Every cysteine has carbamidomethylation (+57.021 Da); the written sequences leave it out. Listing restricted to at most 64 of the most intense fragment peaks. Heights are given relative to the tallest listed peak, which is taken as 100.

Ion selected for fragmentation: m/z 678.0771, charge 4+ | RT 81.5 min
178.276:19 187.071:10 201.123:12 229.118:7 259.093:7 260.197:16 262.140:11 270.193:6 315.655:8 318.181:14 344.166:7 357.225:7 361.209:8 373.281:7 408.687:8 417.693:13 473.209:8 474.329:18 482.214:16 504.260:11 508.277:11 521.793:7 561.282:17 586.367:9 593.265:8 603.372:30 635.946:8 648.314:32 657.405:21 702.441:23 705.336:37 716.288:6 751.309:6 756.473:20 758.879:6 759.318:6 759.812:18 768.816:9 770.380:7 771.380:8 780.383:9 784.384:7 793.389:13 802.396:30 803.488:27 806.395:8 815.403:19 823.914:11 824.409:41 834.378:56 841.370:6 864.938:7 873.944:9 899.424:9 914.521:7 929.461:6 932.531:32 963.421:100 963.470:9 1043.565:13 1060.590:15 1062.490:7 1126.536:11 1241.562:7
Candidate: RISM[Oxidation]GSGEEVSFESLQETVETLLK, carrying an aluminium ion in place of three protons (+23.958 Da) at an undetermined site
Probability: 90%
Organism: Saccharomyces cerevisiae
Observed mass: 2708.279 Da
Fragment matches: 187.071 = int. GE, 201.123 = int. IS, 229.118 = int. EV, 259.093 = int. EE, 260.197 = y(2), 270.193 = b(2), 315.655 = b(6)-H2O 2+, 344.166 = b(7)-H2O 2+, 357.225 = b(3), 373.281 = y(3), 408.687 = b(8)-H2O 2+, 417.693 = b(8) 2+, 473.209 = b(9)-H2O 2+, 474.329 = y(4), 482.214 = b(9) 2+, 504.260 = b(4), 521.793 = y(9)-H2O 2+, 561.282 = b(5), 603.372 = y(5), 648.314 = b(6), 702.441 = y(6), 705.336 = b(7), 716.288 = b(13)-H2O 2+, 759.812 = b(14)-H2O 2+, 768.816 = b(14) 2+, 770.380 = b(8)-CH4SO, 803.488 = y(7), 815.403 = y(14)-H2O 2+, 824.409 = y(14) 2+, 834.378 = b(8), 864.938 = y(15)-H2O 2+, 873.944 = y(15) 2+, 899.424 = b(9)-CH4SO, 914.521 = y(8)-H2O, 929.461 = y(16)-H2O 2+, 932.531 = y(8), 963.421 = b(9), 1043.565 = y(9)-NH3, 1060.590 = y(9), 1062.490 = b(10)

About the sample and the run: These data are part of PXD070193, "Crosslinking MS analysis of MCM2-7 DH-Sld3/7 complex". Sampled organism(s): Saccharomyces cerevisiae. Recorded for this sample: run type: fraction series; material: purified MCM2-7 double hexamer-Sld3/Sld7 protein complex; treatment: BS3 crosslinking; dose: 5 mM BS3; extract: tryptic peptides, size exclusion enriched crosslinked peptides; fraction: SEC fraction 7. Proteins were digested with trypsin. Measured on Orbitrap Fusion Lumos.